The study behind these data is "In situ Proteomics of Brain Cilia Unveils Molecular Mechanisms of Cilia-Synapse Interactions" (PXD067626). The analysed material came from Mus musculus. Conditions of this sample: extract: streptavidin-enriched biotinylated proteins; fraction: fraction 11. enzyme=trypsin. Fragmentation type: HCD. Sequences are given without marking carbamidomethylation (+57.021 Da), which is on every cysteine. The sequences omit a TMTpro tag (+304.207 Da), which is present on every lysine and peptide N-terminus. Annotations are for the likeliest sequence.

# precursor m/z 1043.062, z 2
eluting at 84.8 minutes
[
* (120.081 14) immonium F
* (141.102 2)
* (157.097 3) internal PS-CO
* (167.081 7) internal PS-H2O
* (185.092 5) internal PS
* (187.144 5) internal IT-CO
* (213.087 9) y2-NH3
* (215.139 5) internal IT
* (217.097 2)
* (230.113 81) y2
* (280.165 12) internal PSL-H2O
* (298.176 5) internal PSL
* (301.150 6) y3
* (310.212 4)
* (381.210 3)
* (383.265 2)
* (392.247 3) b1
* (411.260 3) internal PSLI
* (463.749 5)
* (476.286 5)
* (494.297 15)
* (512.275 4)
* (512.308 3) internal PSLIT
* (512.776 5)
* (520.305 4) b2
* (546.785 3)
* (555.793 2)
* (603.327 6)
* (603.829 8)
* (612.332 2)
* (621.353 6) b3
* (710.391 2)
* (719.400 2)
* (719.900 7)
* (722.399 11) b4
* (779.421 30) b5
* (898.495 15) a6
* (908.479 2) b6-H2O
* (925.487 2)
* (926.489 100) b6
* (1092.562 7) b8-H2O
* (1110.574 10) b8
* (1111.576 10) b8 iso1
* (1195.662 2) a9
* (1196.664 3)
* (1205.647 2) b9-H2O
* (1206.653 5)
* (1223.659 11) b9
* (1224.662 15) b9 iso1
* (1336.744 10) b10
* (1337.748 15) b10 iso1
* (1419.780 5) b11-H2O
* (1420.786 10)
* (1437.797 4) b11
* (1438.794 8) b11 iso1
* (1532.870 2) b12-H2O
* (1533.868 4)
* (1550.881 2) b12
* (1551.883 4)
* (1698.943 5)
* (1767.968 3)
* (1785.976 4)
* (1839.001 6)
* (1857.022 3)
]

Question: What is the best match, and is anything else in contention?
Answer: SQTTGFPSLITIFSAPN
Confidence in the match: very high, 99%